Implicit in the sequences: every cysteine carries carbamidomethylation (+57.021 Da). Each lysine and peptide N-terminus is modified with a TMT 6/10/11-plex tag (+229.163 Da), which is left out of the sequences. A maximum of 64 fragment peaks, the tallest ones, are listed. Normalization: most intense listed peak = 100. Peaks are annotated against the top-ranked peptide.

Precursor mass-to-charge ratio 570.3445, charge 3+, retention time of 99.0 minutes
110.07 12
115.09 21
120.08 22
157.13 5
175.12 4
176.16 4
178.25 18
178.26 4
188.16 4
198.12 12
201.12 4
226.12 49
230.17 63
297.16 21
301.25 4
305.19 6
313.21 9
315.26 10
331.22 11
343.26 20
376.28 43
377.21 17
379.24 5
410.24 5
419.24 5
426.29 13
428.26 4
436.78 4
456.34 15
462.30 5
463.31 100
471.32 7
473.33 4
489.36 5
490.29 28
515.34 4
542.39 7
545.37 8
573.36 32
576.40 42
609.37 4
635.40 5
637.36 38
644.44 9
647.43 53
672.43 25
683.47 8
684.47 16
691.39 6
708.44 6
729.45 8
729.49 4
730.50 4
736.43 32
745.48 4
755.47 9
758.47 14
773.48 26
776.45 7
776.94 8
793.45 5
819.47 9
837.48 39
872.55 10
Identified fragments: 376.28 = y(1) +K; 463.31 = y(2) +S; 576.40 = y(3) +L; 647.43 = y(4) +A; 872.55 = y(6) +PQ; 436.78 = y(6)++; 377.21 = b(1) +M[+15.9949]; 490.29 = b(2) +L; 637.36 = b(3) +F; 736.43 = b(4) +V; 837.48 = b(5) +T; 758.47 = y(5)-NH3; 379.24 = y(5)-H2O++; 428.26 = y(6)-NH3++; 426.29 = b(2)-CH4SO; 573.36 = b(3)-CH4SO; 672.43 = b(4)-CH4SO; 773.48 = b(5)-CH4SO; 819.47 = b(5)-H2O; 462.30 = a(2); 609.37 = a(3); 708.44 = a(4); 198.12 = internal-PQ-CO; 201.12 = internal-VT; 226.12 = internal-PQ; 297.16 = internal-PQA; 410.24 = internal-PQAL; 120.08 = imm F; 230.17 = cleaved tag
First choice: M[+15.9949]LFVTPQALSK
Est. probability: 0.99
Alternative assignments: none
PTMs: oxidation on M1; Calculated monoisotopic mass: 1707.9999 Da; Intensity explained: 72%; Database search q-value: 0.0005; From protein: Transcriptional regulator, LysR family (Dhaf_0572, B8FUZ2); Position in protein: 24-34; Species: Desulfitobacterium hafniense

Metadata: Sample from Desulfitobacterium hafniense DCB-2. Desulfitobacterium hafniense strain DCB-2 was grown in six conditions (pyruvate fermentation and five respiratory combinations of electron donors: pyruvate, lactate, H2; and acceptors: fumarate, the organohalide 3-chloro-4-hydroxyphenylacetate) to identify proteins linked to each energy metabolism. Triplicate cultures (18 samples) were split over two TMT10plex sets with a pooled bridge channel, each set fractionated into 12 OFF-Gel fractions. Sample conditions: strain: DCB-2; material: cells; extract: OFF-Gel peptide fraction; fraction: 12. Peptides were produced with trypsin as the protease. Acquired on Orbitrap Fusion Lumos with HCD.